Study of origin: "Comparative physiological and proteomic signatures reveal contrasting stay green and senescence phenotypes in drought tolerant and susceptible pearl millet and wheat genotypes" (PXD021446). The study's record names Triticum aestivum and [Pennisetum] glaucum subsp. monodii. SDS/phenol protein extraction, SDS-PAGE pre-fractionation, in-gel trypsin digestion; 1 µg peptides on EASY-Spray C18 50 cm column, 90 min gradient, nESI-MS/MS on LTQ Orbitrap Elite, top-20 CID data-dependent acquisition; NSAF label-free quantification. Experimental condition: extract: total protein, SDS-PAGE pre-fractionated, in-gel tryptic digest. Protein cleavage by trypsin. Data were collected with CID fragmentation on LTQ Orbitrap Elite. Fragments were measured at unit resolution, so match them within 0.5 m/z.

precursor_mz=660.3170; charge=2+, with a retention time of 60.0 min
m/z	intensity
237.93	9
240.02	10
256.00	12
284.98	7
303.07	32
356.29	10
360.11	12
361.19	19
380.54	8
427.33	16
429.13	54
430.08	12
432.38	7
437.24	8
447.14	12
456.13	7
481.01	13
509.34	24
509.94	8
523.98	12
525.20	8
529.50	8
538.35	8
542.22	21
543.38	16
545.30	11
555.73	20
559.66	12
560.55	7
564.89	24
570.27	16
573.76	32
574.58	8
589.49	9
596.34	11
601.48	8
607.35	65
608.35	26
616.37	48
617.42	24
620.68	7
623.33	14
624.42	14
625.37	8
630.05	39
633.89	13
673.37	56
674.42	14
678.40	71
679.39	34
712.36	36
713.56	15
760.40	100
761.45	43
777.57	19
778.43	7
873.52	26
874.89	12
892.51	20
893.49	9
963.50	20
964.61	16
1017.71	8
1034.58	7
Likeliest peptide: (ac)-MEGSISGPSEKR (0.99)
Modified residues: acetylation on the N-terminus; Share of listed intensity explained: 42%; Order not fixed by the main ion series: P8-S9, E10-R12
Identified fragments: 284.98: b2-H2O; 303.07: b2; 360.11: b3; 429.13: b4-H2O; 430.08: b4-H2O iso1; 432.38: y3; 437.24: y8++; 447.14: b4; 481.01: y9++; 509.34: y10++; 542.22: b5-H2O; 573.76: y11++; 616.37: y5; 617.42: y5 iso1; 673.37: y6; 674.42: y6 iso1; 760.40: y7; 761.45: y7 iso1; 873.52: y8